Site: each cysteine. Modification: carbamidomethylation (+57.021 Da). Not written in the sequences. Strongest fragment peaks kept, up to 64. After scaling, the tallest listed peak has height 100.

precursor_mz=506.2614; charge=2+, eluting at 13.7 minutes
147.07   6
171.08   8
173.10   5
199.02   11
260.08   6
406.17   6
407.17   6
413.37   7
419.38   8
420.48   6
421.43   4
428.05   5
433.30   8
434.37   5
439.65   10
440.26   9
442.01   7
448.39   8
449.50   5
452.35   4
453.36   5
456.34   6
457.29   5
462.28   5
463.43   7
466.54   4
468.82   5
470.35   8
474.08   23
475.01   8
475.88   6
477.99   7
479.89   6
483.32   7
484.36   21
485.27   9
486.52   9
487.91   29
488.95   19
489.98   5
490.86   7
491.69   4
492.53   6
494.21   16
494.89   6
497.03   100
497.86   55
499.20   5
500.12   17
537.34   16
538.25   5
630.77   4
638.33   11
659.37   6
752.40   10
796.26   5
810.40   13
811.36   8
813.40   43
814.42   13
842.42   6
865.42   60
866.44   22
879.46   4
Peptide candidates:
1. VVSAHGSNLQ (prob. 90%)
Elemental formula: C42H70N14O15; Explained intensity: 40%; Backbone bonds with an ion: 5 of 9; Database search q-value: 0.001; Residues the ladder does not order: S3-H5, G6-S7
Peak identities:
parent-H2O++	497.03
b9	865.42
y8	813.40
b9 13C	866.44
b5	494.21
y8 13C	814.42
b2	199.02
b7	638.33
b8	752.40
a2	171.08
y2	260.08
y1	147.07
y8++	407.17

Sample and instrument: Experimental condition: run type: standard; material: synthetic tryptic peptide pool. How were the spectra acquired? On Orbitrap Fusion ETD, using CID. Fragment tolerance: 0.5 m/z. Origin: chemical peptide synthesis.